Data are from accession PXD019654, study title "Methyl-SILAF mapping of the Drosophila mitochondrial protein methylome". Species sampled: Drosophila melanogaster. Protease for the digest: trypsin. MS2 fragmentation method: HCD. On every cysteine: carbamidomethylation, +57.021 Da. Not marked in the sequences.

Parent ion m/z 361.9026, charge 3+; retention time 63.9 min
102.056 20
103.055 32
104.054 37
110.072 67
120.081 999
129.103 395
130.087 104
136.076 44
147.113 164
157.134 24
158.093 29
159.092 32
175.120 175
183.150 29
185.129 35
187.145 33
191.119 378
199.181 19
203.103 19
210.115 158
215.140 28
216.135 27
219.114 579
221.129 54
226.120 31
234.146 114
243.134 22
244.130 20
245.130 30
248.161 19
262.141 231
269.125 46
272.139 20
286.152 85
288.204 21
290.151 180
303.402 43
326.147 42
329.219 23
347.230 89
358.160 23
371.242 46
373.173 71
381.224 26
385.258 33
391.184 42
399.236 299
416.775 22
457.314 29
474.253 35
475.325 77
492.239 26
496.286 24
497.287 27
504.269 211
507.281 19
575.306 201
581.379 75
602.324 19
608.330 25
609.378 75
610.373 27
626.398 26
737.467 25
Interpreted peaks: 129.103 y1-H2O, 191.119 b3-H2O²⁺, 399.236 b3, 147.113 y1, 234.146 y2, 130.087 y1-NH3, 347.230 y3, 286.152 b2, 475.325 y4, 581.379 a5, 609.378 b5, 371.242 a3, 269.125 b2-NH3, 457.314 y4-H2O, 216.135 y2-H2O, 381.224 b3-H2O, 737.467 b6, 496.286 b4, 329.219 y3-H2O, 416.775 b7-H2O²⁺, 102.056 a1
Shortlist:
#1 ERIPIKLSK [confident, 99%]
PTMs: none; Formula: C49H90N14O13; Monoisotopic mass: 1082.6812 Da; Error: +4.4 ppm; Organism: Drosophila melanogaster; Observed mass: 1082.686 Da; Residues whose order the peaks leave open: E1-R2